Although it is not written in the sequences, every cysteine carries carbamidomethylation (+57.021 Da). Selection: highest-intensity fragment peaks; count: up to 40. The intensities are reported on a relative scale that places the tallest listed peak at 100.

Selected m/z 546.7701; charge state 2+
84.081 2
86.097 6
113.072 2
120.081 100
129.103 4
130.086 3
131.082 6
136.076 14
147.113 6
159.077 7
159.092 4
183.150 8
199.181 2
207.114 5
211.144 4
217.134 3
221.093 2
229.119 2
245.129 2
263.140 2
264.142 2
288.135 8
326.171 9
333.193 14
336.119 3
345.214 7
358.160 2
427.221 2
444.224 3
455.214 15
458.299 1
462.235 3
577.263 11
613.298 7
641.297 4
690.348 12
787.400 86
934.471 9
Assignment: ASFPLDEWK
ID confidence: very high, 99%
Modified residues: none
Calculated monoisotopic mass: 1091.5288 Da
Precursor error: -2.8 ppm
Share of listed intensity explained: 89%
Bonds covered: 7 of 8
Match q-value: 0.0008
Protein: Uncharacterized protein (SMACR_02671, A0A8S9A356)
Protein positions: 253-261
Protein's organism: Sordaria macrospora
Measured neutral mass: 1091.526 Da
Order not fixed by the main ion series: A1-S2
Fragment annotation:
m/z 147.113: y1
m/z 333.193: y2
m/z 462.235: y3
m/z 577.263: y4
m/z 690.348: y5
m/z 787.400: y6
m/z 934.471: y7
m/z 159.077: b2
m/z 129.103: y1-H2O
m/z 130.086: y1-NH3
m/z 444.224: y3-H2O
m/z 288.135: b3-H2O
m/z 613.298: b6-H2O
m/z 131.082: a2
m/z 183.150: PL-CO internal
m/z 211.144: PL internal
m/z 217.134: FP-CO internal
m/z 229.119: LD internal
m/z 245.129: FP internal
m/z 326.171: PLD internal
m/z 358.160: LDE internal
m/z 455.214: PLDE internal
m/z 641.297: PLDEW internal
m/z 84.081: immonium K-NH3
m/z 86.097: immonium L/I
m/z 120.081: immonium F
m/z 159.092: immonium W

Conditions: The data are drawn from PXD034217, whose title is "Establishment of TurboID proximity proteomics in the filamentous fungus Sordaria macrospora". organism=Sordaria macrospora. Recorded for this sample: material: mycelium; medium: Sordaria Westergaard's medium with 50 nM biotin and 40 mg/L arginine; time: 4 days growth; treatment: biotin boost 10 µM, 30 min; extract: biotin affinity purification (Strep-Tactin). The proteins underwent trypsin digestion. Measured on Q Exactive HF. Note that fragments of known charge are reported as if singly charged.